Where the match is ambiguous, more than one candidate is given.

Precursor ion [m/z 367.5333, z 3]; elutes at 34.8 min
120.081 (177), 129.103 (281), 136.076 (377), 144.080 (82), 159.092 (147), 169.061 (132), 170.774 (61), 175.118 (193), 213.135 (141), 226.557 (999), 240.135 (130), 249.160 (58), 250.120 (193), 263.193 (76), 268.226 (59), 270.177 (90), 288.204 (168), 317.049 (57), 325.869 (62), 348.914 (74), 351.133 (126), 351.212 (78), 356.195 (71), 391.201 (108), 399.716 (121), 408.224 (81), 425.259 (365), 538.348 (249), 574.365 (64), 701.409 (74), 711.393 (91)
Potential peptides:
1. EGVNYLHIR, probability 0.99
PTMs: none
Molecular formula: C49H77N15O14
Error: +0.6 ppm
Share of listed intensity explained: 40%
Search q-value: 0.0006
Precursor neutral mass: 1099.578 Da
Order taken from the database: E1-V3
Marked peaks:
  136.076 immonium Y
  169.061 b2-H2O
  175.118 y1
  213.135 y3^2
  288.204 y2
  351.212 y5^2
  399.716 y6-NH3^2
  408.224 y6^2
  425.259 y3
  538.348 y4
  701.409 y5

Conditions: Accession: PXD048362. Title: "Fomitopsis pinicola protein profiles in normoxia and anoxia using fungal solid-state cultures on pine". This one is from Fomitopsis pinicola. Peptides were produced with trypsin as the protease. Measurements were performed with Orbitrap Exploris 480 as the instrument.